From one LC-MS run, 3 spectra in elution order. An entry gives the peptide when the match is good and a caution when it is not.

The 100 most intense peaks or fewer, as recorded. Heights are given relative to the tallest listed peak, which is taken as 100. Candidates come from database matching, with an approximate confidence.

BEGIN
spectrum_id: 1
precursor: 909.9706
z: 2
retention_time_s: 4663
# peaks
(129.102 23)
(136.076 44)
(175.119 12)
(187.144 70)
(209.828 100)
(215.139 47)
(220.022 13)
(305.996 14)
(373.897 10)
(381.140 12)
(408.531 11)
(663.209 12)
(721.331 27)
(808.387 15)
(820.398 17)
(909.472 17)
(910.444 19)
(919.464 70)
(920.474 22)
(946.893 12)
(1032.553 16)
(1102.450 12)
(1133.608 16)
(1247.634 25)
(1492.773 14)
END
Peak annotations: 919.46 y8, 187.14 a2, 215.14 b2, 721.33 y6, 1247.63 y11, 920.47 y8 isotope, 820.40 y7, 1133.61 y10, 1032.55 y9, 175.12 y1
Proposed peptides:
1) TIIN(+0.98)ENTIVVC(+57.02)IGTDR (confidence 45%)
2) TIINENTIVVC(+57.02)IGTDR as its M+1 isotope (confidence 45%)
The 1 Da shift has two readings: isotope or deamidation.

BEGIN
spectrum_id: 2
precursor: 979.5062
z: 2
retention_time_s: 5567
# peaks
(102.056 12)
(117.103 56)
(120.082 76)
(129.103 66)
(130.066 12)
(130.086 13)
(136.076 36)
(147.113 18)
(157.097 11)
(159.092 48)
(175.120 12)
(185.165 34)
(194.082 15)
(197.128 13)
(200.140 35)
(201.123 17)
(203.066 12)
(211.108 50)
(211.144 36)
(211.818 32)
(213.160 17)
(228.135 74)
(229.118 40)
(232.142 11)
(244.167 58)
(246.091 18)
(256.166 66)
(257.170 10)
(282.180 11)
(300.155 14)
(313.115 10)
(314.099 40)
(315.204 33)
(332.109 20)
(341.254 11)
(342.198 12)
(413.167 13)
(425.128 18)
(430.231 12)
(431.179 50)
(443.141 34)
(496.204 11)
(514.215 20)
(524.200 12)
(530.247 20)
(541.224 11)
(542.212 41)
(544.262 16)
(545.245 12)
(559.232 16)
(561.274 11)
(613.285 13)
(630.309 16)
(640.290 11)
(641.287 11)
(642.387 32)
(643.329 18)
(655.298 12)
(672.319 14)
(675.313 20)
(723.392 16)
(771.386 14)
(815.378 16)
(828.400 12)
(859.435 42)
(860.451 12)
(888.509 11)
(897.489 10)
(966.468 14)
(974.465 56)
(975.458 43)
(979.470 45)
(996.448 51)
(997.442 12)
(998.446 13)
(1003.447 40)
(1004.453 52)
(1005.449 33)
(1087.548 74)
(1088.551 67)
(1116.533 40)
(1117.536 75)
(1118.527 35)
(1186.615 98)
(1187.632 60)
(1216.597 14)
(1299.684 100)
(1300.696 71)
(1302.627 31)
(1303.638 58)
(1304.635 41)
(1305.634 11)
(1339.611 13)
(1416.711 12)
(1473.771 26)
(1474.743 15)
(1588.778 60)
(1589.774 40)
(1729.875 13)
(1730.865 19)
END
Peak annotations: 1299.68 y12, 1186.62 y11, 228.14 b2, 1087.55 y10, 1300.70 y12 isotope, 1088.55 y10 isotope, 129.10 y1-H2O, 244.17 y2, 974.47 y9, 431.18 int(N(+0.98)SEV), 211.11 b2-NH3, 859.44 y8, 542.21 b5-NH3, 314.10 int(N(+0.98)SE-H2O), 200.14 a2, 315.20 y3, 332.11 int(N(+0.98)SE), 675.31 y6, 1730.87 y16 isotope, 147.11 y1, 559.23 b5, 771.39 b7, 300.16 int(LDA), 130.09 y1-NH3, 1729.88 y16, 413.17 b4-NH3, 102.06 immonium E, 430.23 y4, 541.22 b5-H2O, 561.27 y5, 640.29 b6-H2O
Proposed peptides:
1) VQN(+0.98)SEVIVLDALNMDAPK as its M+1 isotope (confidence 90%)
Calculated mass: 1955.9874 Da

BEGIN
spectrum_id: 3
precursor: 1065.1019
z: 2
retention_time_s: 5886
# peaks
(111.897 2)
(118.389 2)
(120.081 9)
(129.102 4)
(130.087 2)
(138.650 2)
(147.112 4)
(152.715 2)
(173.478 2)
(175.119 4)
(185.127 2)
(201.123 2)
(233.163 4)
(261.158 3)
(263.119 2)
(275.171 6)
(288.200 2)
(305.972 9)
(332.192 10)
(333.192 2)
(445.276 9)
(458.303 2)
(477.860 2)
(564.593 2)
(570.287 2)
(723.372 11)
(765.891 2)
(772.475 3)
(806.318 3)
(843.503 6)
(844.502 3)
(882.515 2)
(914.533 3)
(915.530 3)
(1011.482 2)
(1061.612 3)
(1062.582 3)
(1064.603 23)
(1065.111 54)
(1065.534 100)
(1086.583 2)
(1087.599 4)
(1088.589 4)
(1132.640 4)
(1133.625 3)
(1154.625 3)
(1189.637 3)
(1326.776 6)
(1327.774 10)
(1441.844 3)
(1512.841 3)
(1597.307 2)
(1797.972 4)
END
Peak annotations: 1065.11 prec++ isotope, 1064.60 prec++, 332.19 y4, 1327.77 y13 isotope, 120.08 immonium F, 445.28 y5, 1326.78 y13, 275.17 y3, 129.10 y1-H2O, 147.11 y1, 233.16 a2, 261.16 b2, 1154.63 b11, 130.09 y1-NH3, 201.12 y2-NH3, 333.19 y4 isotope
Proposed peptides:
1) FLGEAVANPVRPFTAILGGAK as its M+1 isotope (confidence 90%)
Calculated mass: 2127.1841 Da

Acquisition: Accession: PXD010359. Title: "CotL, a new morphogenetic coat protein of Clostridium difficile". The sample was prepared from Clostridioides difficile 630. The study characterises CotL, a spore coat protein of Clostridioides difficile needed for assembly of the spore coat and exosporium. Shotgun proteomics of purified spores was used to identify spore proteins. Only one run, from strain 630 spores, is deposited here. Experimental condition: strain: 630; material: spores; extract: total spore proteins, urea 8 M. Protein digestion was performed with trypsin. Fragmentation was carried out by HCD, with Q Exactive HF as the instrument.